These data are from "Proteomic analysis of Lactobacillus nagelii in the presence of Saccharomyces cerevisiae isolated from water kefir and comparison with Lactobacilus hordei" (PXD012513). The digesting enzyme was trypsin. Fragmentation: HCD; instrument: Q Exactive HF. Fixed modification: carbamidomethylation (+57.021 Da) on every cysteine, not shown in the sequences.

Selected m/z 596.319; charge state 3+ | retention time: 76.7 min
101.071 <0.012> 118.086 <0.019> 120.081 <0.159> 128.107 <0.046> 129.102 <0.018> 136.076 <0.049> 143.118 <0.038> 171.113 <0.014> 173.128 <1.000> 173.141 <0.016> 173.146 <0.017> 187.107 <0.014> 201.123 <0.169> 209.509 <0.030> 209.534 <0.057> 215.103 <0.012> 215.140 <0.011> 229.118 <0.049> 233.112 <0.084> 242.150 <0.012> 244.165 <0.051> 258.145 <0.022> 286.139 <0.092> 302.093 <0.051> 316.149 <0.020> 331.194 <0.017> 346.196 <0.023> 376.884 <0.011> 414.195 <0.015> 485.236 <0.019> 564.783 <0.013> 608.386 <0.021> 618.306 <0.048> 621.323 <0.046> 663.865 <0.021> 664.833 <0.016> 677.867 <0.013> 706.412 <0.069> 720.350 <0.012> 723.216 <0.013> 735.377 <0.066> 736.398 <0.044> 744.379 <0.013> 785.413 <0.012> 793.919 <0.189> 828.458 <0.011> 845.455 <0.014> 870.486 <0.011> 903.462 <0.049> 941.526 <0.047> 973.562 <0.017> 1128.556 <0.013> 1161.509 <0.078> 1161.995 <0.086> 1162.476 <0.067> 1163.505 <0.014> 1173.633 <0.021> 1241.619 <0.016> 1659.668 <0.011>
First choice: SIDGIQAEKEKEILDV
Confidence: 99%
Alternatives: n/a
Mods: none
Formula: C77H131N19O29
Intensity explained: 59%
Bond coverage: 9 of 15
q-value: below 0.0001
Protein's organism: Liquorilactobacillus hordei
Measured neutral mass: 1785.935 Da
Order not shown by the fragments: S1-I2, G4-Q6, A7-E8, E10-E12
Fragment assignments:
101.071 <0.012>[Imm-Q] 118.086 <0.019>[y1] 120.081 <0.159>[?] 128.107 <0.046>[?] 129.102 <0.018>[?] 136.076 <0.049>[?] 143.118 <0.038>[internal GI-CO] 171.113 <0.014>[internal GI] 173.128 <1.000>[a2] 173.141 <0.016>[?] 173.146 <0.017>[?] 187.107 <0.014>[?] 201.123 <0.169>[b2] 209.509 <0.030>[?] 209.534 <0.057>[?] 215.103 <0.012>[y2-H2O] 215.140 <0.011>[?] 229.118 <0.049>[internal ID] 233.112 <0.084>[y2] 242.150 <0.012>[internal IQ] 244.165 <0.051>[?] 258.145 <0.022>[internal EK] 286.139 <0.092>[internal IDG] 302.093 <0.051>[?] 316.149 <0.020>[b3] 331.194 <0.017>[?] 346.196 <0.023>[y3] 376.884 <0.011>[?] 414.195 <0.015>[internal DGIQ] 485.236 <0.019>[?] 564.783 <0.013>[?] 608.386 <0.021>[?] 618.306 <0.048>[?] 621.323 <0.046>[?] 663.865 <0.021>[?] 664.833 <0.016>[b12++] 677.867 <0.013>[?] 706.412 <0.069>[?] 720.350 <0.012>[?] 723.216 <0.013>[?] 735.377 <0.066>[?] 736.398 <0.044>[y13++] 744.379 <0.013>[?] 785.413 <0.012>[y14-NH3++] 793.919 <0.189>[y14++] 828.458 <0.011>[?] 845.455 <0.014>[y7] 870.486 <0.011>[?] 903.462 <0.049>[?] 941.526 <0.047>[?] 973.562 <0.017>[y8] 1128.556 <0.013>[?] 1161.509 <0.078>[?] 1161.995 <0.086>[?] 1162.476 <0.067>[?] 1163.505 <0.014>[?] 1173.633 <0.021>[y10] 1241.619 <0.016>[?] 1659.668 <0.011>[?]